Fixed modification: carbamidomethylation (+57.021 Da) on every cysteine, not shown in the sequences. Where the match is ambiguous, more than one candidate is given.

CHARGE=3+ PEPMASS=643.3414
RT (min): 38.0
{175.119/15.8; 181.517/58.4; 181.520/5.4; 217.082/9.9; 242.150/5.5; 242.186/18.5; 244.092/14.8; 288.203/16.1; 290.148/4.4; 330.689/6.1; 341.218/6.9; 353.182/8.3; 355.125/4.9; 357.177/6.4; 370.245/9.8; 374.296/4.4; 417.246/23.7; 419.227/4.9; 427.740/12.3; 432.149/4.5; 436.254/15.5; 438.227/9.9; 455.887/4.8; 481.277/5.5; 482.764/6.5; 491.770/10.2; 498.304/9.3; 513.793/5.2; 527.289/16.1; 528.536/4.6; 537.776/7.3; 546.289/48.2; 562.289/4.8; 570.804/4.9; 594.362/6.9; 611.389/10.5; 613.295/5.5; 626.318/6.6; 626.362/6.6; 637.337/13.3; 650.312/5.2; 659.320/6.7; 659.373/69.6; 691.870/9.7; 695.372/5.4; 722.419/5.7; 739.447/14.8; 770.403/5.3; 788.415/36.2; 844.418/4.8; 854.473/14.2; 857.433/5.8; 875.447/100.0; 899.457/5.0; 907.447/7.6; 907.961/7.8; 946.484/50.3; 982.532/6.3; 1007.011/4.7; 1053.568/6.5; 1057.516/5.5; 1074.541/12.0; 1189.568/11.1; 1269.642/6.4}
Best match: LKQQLQDQASELEELR [very high, 99%]
Mods: none
Formula: C81H138N24O30
Error: +0.7 ppm
Intensity explained: 80%
Species: Chlamydomonas reinhardtii
Precursor neutral mass: 1927.002 Da
Interpreted peaks:
y1: 175.119
y2: 288.203
y3: 417.246
y4: 546.289
y5: 659.373
y6: 788.415
y7: 875.447
y7 2+: 438.227
y8: 946.484
y9: 1074.541
y9 2+: 537.776
y10: 1189.568
y11 2+: 659.320
y15 2+: 907.961
b2: 242.186
b3: 370.245
b4: 498.304
b5: 611.389
b6: 739.447
b7: 854.473
b7 2+: 427.740
b8: 982.532
b8 2+: 491.770
b9: 1053.568
b9 2+: 527.289
b10 2+: 570.804
b11: 1269.642
b12 2+: 691.870
y6-H2O: 770.403
y7-H2O: 857.433
y9-NH3: 1057.516
y11-H2O 2+: 650.312
y15-NH3 2+: 899.457
b4-NH3: 481.277
b5-NH3: 594.362
b6-NH3: 722.419
b7-NH3 2+: 419.227
b8-H2O 2+: 482.764
b10-NH3 2+: 562.289
b11-H2O 2+: 626.318
p-H2O 3+: 637.337
SE internal: 217.082
QL internal: 242.150
QD internal: 244.092
LQD internal: 357.177

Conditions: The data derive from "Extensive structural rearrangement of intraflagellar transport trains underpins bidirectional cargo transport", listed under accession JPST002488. Sample source (organism): Chlamydomonas reinhardtii. Conditions of this sample: strain: CC-4422 (dhc1b-3, mt+); genotype: dhc1b-3 temperature-sensitive dynein-2 heavy chain mutant; material: cilia; treatment: 34 °C for 10 hours, in situ DSSO cross-linking; medium: Tris-acetate-phosphate (TAP); extract: DSSO cross-linked peptides, size exclusion chromatography fraction; fraction: SEC C4. Protein digestion was performed with trypsin. The mass spectrometer was Orbitrap Eclipse.